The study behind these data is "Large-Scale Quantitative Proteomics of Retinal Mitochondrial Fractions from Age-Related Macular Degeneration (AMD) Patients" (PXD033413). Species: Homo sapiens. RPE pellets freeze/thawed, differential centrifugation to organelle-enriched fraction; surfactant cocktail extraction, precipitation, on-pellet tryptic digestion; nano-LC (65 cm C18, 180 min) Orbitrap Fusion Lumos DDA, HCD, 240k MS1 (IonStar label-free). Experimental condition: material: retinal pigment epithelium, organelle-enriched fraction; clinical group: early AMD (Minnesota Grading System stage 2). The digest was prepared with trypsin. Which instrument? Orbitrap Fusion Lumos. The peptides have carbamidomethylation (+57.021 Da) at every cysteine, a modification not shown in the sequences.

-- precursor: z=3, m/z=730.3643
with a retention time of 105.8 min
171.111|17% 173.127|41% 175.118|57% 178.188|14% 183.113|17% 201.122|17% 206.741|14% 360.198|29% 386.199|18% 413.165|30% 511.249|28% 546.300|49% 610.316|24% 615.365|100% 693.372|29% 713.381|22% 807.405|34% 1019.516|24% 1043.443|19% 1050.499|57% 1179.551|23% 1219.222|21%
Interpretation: SLPGGLDAVVTEGGENFSVGQR
Confidence: 0.90
Elemental formula: C93H149N27O34 | Matched intensity: 58% | Bond coverage: 8 of 21 | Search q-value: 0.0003 | From protein: ATP-binding cassette sub-family C member 9 (ABCC9, O60706) | Location: 1433-1454 | Taxon: Homo sapiens | Observed mass: 2188.071 Da
Assignments: {"int GL": 171.111, "a2": 173.127, "y1": 175.118, "b2-H2O": 183.113, "b2": 201.122, "y3": 360.198, "int PGGLDA": 511.249, "y5": 546.300, "y6": 693.372, "y7": 807.405, "y10": 1050.499, "y11": 1179.551}